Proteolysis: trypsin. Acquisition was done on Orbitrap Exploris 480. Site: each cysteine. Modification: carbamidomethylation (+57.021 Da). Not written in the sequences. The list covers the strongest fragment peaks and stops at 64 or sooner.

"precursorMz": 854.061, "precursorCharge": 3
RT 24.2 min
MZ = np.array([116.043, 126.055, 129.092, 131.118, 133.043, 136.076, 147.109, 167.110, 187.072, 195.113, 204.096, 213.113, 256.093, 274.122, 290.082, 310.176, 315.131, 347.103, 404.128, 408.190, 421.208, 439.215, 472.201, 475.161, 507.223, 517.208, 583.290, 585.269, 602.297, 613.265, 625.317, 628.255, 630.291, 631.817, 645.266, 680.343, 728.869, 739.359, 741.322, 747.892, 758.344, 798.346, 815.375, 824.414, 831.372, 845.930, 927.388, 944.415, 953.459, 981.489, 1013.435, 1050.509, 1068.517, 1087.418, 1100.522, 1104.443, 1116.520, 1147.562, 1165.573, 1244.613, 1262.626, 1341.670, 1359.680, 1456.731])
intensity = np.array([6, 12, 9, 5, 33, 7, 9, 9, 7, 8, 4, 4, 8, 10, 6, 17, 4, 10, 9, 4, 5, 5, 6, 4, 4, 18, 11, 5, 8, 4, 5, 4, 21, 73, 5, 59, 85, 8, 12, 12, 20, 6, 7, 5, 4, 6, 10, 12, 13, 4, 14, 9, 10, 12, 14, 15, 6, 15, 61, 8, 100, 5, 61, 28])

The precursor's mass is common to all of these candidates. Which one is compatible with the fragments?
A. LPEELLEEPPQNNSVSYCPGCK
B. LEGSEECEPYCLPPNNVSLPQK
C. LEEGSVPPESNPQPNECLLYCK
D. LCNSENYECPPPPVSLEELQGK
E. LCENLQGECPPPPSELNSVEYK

E, sequence LCENLQGECPPPPSELNSVEYK.

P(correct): 0.99
Assignments:
mz,ion
133.043,immonium C(cam)
136.076,immonium Y
187.072,int. GE
195.113,int. PP
274.122,b2
290.082,int. CE
310.176,y2
315.131,int. QGE
347.103,int. GEC
421.208,y3-H2O
439.215,y3
475.161,int. QGEC
517.208,b4
583.290,y10++
602.297,a5
613.265,b5-NH3
625.317,y5
630.291,b5
631.817,y11++
680.343,y12++
728.869,y13++
739.359,y6
741.322,b6-NH3
758.344,b6
798.346,b7-NH3
815.375,b7
927.388,b8-NH3
944.415,b8
981.489,y8
1050.509,y9-H2O
1068.517,y9
1087.418,b9-NH3
1104.443,b9
1147.562,y10-H2O
1165.573,y10
1244.613,y11-H2O
1262.626,y11
1341.670,y12-H2O
1359.680,y12
1456.731,y13